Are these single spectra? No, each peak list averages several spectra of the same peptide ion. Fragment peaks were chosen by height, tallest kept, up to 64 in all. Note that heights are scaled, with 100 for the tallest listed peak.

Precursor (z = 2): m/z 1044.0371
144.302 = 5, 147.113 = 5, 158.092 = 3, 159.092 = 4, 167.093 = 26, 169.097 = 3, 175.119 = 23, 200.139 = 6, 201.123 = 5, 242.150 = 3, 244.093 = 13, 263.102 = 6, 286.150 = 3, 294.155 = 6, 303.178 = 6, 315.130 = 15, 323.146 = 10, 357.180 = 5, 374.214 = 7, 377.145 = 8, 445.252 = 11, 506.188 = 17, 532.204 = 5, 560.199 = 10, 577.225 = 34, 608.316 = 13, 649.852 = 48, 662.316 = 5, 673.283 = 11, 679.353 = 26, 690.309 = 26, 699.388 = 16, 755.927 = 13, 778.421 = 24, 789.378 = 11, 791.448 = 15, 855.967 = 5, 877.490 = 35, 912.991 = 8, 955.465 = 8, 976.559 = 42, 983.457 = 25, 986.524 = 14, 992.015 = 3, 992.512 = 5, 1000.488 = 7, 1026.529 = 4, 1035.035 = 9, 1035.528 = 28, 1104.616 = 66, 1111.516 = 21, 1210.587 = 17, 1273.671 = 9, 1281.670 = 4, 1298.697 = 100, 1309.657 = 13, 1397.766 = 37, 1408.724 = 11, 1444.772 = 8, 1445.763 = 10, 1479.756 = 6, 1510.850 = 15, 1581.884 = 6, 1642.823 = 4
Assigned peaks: {"175.119": "y1 +R", "303.178": "y3 +GA", "374.214": "y4 +A", "445.252": "y5 +A", "608.316": "y6 +Y", "679.353": "y7 +A", "778.421": "y8 +V", "877.490": "y9 +V", "976.559": "y10 +V", "1104.616": "y11 +Q", "1298.697": "y12 +H[+57.0215]", "649.852": "y12(2+)", "1397.766": "y13 +V", "699.388": "y13(2+)", "1510.850": "y14 +L", "755.927": "y14(2+)", "1581.884": "y15 +A", "791.448": "y15(2+)", "855.967": "y16(2+) +E", "912.991": "y17(2+) +N", "986.524": "y18(2+) +F", "263.102": "b2 +DF", "377.145": "b3 +N", "506.188": "b4 +E", "577.225": "b5 +A", "690.309": "b6 +L", "789.378": "b7 +V", "983.457": "b8 +H[+57.0215]", "1111.516": "b9 +Q", "1210.587": "b10 +V", "1309.657": "b11 +V", "1408.724": "b12 +V", "1479.756": "b13 +A", "1642.823": "b14 +Y", "158.092": "y1-NH3", "286.150": "y3-NH3", "1281.670": "y12-NH3", "560.199": "b5-NH3", "673.283": "b6-NH3", "662.316": "a6", "955.465": "a8", "1035.035": "prec-H2O(2+)", "1035.528": "prec-NH3(2+)", "244.093": "NE internal", "294.155": "VH[+57.0215] internal", "315.130": "NEA internal", "323.146": "H[+57.0215]Q internal"}
Rank 1: DFNEALVH[+57.0215]QVVVAYAAGAR, probability 99%
PTMs: carbamidomethylation on H8; Calculated mass: 2086.0596 Da; Matched intensity: 88%; Protein match: Large ribosomal subunit protein uL4 (rplD, P60723); Protein positions: 22-40; Organism: Escherichia coli

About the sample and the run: organism=Escherichia coli. Spectra were acquired by HCD fragmentation.